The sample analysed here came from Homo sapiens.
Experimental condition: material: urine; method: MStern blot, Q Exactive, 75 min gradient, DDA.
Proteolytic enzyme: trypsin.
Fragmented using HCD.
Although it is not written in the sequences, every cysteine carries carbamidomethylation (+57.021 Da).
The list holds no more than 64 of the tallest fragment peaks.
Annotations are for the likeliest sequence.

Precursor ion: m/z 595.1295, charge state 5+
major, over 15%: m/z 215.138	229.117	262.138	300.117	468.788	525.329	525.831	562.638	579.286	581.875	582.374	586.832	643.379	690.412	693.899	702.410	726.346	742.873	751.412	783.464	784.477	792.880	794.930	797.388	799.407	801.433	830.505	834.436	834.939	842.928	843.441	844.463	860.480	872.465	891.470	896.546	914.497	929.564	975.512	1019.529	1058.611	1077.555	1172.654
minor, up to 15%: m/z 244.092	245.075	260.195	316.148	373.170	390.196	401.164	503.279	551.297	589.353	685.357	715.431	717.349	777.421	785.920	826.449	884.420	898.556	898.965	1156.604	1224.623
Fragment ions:
215.138,b2
262.138,y2
300.117,internal PSD
373.170,y3-NH3
390.196,y3
401.164,internal PSDT
503.279,y4
562.638,y15^3
586.832,y10^2
643.379,y11^2
693.899,y12^2
702.410,y6
715.431,b7
751.412,y13^2
785.920,y14-H2O^2
794.930,y14^2
830.505,y7
834.939,b16-H2O^2
891.470,b17-H2O^2
898.965,y16-H2O^2
929.564,b9
1058.611,b10
1172.654,y10
Leading candidate: TLTGKTITLEVEPSDTIENVKAKIQDK, 99%
Modified residues: none
Monoisotopic mass: 2970.6125 Da
Error: -0.5 ppm
Explained intensity: 30%